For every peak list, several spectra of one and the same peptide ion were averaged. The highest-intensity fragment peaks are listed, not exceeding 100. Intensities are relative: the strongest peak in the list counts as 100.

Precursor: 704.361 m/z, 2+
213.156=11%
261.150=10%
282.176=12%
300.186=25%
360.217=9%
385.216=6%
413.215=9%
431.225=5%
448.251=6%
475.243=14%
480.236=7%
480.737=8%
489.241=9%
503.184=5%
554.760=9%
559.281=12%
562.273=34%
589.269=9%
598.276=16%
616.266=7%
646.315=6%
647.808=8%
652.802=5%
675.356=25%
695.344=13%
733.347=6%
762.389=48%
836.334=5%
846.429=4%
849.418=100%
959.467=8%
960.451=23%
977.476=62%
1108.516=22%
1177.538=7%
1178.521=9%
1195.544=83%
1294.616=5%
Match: LVSMQSSLSDVNK
Match probability: 0.99
Other contenders: none found
Calculated mass: 1406.7075 Da
Residues the ladder does not order: N12-K13
Peak labels: 261.150 y2+; 360.217 y3+; 475.243 y4+; 562.273 y5+; 675.356 y6+; 762.389 y7+; 849.418 y8+; 977.476 y9+; 489.241 y9++; 1108.516 y10+; 554.760 y10++; 1195.544 y11+; 598.276 y11++; 1294.616 y12+; 647.808 y12++; 213.156 b2+; 300.186 b3+; 431.225 b4+; 559.281 b5+; 646.315 b6+; 733.347 b7+; 846.429 b8+; 959.467 y9-H2O+; 960.451 y9-NH3+; 480.236 y9-H2O++; 1177.538 y11-H2O+; 1178.521 y11-NH3+; 589.269 y11-H2O++; 282.176 b3-H2O+; 413.215 b4-H2O+; 695.344 prec-H2O++; 480.737 y9-H2O++ iso1

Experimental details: Sample organism: Zea mays. Fragmentation was done with CID.